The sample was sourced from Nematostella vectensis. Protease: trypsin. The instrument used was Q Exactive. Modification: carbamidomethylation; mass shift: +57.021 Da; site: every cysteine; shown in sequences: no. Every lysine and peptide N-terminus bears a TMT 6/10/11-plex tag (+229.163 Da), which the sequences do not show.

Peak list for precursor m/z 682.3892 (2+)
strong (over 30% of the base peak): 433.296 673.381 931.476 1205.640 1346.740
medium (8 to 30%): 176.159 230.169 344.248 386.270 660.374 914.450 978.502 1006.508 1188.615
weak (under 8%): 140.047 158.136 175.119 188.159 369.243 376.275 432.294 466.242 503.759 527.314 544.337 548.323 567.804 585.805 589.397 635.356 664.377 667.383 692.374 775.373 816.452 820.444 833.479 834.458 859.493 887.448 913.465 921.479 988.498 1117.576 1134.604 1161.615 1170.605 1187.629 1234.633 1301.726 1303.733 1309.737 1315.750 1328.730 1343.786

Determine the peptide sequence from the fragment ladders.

Precursor m/z 682.3892 at 2+ works out to 1362.764 Da neutral mass.

From a start of water plus a proton (19.018), the y ions read from the C-terminal end:
y1 376.275: +357.257 = K(+229.16)
y2 433.296: +57.021 = G
y3 548.323: +115.027 = D
y4 635.356: +87.033 = S
y5 692.374: +57.018 = G
y7 921.479: +229.105 = tentatively Q + T, order unknown
y8 978.502: +57.023 = G
From the final y ion to the full peptide (MH+): 385.27 = R with the terminal +229.16

From a start of one proton (1.007), the b ions read from the N-terminal end:
b1 386.270: +385.263 = R with the terminal +229.16
b3 544.337: +158.067 = tentatively A + S, or G + T, order unknown
b 816.452: +272.115 = unidentified residues
b 931.476: +115.024 = D
b 988.498: +57.022 = G
Going from the last b ion to the whole peptide (MH+ minus water): 357.26 = K(+229.16)

b 544.337 plus y 921.479 differs from the neutral mass plus two protons by 101.04 = T
b 544.337 plus y 692.374 differs from the neutral mass plus two protons by 128.07 = Q

Match: RGTQGSDGK, calculated mass 1362.762 Da.

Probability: 0.99
Interpreted peaks:
* 230.169 = intact tag
* 376.275 = y1
* 386.270 = b1
* 433.296 = y2
* 466.242 = b7(2+)
* 527.314 = b3-NH3
* 544.337 = b3
* 548.323 = y3
* 635.356 = y4
* 673.381 = parent-H2O(2+)
* 692.374 = y5
* 816.452 = b6
* 913.465 = b7-H2O
* 914.450 = b7-NH3
* 921.479 = y7
* 931.476 = b7
* 978.502 = y8
* 988.498 = b8